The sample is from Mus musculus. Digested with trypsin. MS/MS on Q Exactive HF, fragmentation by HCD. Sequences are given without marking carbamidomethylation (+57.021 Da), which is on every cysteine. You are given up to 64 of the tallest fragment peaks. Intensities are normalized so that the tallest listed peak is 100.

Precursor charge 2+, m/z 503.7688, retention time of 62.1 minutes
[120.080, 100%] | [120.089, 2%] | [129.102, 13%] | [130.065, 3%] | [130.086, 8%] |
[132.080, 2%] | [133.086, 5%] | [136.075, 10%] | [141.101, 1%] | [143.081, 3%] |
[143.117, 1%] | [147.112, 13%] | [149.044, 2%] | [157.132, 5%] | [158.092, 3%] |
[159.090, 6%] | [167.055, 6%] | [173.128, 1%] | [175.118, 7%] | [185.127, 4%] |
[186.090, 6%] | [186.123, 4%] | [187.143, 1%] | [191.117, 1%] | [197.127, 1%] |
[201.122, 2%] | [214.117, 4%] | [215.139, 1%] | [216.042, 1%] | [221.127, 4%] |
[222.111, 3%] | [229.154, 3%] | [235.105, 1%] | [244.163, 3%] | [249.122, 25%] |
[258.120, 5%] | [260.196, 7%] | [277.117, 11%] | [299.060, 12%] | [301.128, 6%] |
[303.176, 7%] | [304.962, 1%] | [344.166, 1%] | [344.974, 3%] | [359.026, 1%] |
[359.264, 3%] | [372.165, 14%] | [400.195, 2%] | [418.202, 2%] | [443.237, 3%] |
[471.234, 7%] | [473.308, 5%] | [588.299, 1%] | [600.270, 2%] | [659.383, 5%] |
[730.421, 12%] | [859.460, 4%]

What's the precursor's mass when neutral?
The value is 1005.523 Da, the product of (m/z − 1.00728) and 2.

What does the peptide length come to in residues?
The peptide has 8 residues.

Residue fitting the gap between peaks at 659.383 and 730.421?
Delta = 71.038; match: alanine (A) (residue mass 71.037).

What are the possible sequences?
1. FEAWNVIK	very strong

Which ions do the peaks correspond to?
147.112 = y1+, 260.196 = y2+, 359.264 = y3+, 473.308 = y4+, 659.383 = y5+, 730.421 = y6+, 859.460 = y7+, 277.117 = b2+, 129.102 = y1-H2O+, 130.086 = y1-NH3+, 249.122 = a2+, 186.123 = int NV-CO, 214.117 = int NV, 258.120 = int AW, 301.128 = int WN, 372.165 = int AWN, 400.195 = int WNV, 471.234 = int AWNV, 120.080 = Imm-F, 159.090 = Imm-W

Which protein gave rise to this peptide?
Pro-interleukin-16 (Il16, O54824), residues 1288 to 1295.

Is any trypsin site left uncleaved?
Missed sites: 0.

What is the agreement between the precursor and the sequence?
Calculated m/z 503.7715 implies an error of -5.3 ppm.

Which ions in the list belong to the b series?
b2.